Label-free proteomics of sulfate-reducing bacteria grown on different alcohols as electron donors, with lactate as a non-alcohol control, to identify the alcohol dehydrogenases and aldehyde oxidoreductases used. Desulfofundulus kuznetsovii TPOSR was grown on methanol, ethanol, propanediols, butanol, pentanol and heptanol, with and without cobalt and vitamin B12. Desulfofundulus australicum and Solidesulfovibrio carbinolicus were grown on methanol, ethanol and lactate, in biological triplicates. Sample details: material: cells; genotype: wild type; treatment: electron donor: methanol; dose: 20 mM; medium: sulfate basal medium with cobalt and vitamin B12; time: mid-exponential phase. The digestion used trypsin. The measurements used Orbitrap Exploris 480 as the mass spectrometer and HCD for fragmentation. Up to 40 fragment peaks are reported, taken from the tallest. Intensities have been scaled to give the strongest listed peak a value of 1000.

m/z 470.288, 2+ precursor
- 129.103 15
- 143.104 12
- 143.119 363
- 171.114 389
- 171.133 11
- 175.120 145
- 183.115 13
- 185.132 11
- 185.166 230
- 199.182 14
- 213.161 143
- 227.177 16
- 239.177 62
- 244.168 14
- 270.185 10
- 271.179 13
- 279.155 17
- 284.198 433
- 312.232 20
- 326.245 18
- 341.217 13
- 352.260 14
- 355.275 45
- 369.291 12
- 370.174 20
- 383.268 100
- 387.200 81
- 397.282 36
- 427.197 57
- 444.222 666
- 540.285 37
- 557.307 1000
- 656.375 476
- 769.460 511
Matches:
1. AVLVLGPDR [99%]
Mods: none
Calculated monoisotopic mass: 938.5549 Da
Backbone bonds with an ion: 6 of 8
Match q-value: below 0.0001
From protein: Thiol peroxidase (C3Y92_17905, A0A4P6HS53)
Position in protein: 135-143
Assigned peaks:
175.120: y1
387.200: y3
444.222: y4
557.307: y5
279.155: y5²⁺
656.375: y6
769.460: y7
171.114: b2
284.198: b3
383.268: b4
370.174: y3-NH3
427.197: y4-NH3
540.285: y5-NH3
143.119: a2
355.275: a4
185.166: int VL-CO
213.161: int VL
270.185: int VLG
312.232: int VLV
326.245: int LVL